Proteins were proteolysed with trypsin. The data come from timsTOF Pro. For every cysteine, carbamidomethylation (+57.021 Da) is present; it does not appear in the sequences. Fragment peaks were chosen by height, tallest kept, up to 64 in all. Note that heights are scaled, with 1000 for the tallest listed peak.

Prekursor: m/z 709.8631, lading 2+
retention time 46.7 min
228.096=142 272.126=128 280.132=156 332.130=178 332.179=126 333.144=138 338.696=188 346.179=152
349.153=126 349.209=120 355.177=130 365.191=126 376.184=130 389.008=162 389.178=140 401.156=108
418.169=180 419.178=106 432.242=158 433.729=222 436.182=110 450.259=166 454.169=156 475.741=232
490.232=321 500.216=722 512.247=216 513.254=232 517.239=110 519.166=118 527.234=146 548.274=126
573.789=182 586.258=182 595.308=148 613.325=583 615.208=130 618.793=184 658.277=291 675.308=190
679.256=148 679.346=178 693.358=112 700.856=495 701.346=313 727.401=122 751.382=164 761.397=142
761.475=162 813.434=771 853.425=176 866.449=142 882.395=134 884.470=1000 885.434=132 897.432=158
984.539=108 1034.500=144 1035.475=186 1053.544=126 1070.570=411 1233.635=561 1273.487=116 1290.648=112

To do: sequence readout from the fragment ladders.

For the precursor at m/z 709.8631 in charge state 2+, the neutral mass is 1417.712 Da.

Beginning at water plus a proton (19.018), read the y ions from the C-terminus:
y ion 349.209: +330.191 = a gap of unknown composition
y ion 450.259: +101.050 = T
y ion 613.325: +163.066 = Y
y ion 813.434: +200.109 = maybe L/I + S, or T + V; order not shown
y ion 884.470: +71.036 = A
y ion 1070.570: +186.100 = maybe S + V; order not shown
y ion 1233.635: +163.065 = Y
y ion 1290.648: +57.013 = G
Delta (MH+ - last y): 128.07 = Q

b ladder from the N-terminus, baseline proton = 1.007:
b ion 349.153: +348.146 = a gap of unknown composition
b ion 436.182: +87.029 = S

Given the precursor mass, the b ion at 436.182 and the y ion at 884.470 break bonds that are 99.07 apart: V

Reading, N- to C-terminus: QGYSVA[200.109 Da]YT[330.191 Da] (unresolved stretches are given as masses).

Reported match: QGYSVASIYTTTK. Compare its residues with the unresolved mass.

200.109: SI, 200.116 by calculation
330.191: TTK, 330.190 by calculation
The whole peptide comes to 1417.709 Da, against 1417.712 measured.

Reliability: 0.99
Fragment assignments: 349.21 y3 | 450.26 y4 | 613.33 y5 | 813.43 y7 | 884.47 y8 | 1070.57 y10 | 1233.64 y11 | 1290.65 y12 | 349.15 b3 | 436.18 b4 | 332.18 y3-NH3 | 432.24 y4-H2O | 595.31 y5-H2O | 866.45 y8-H2O | 433.73 y8-H2O++ | 1053.54 y10-NH3 | 332.13 b3-NH3 | 418.17 b4-H2O | 517.24 b5-H2O | 675.31 b7-H2O | 700.86 parent-H2O++ | 701.35 parent-NH3++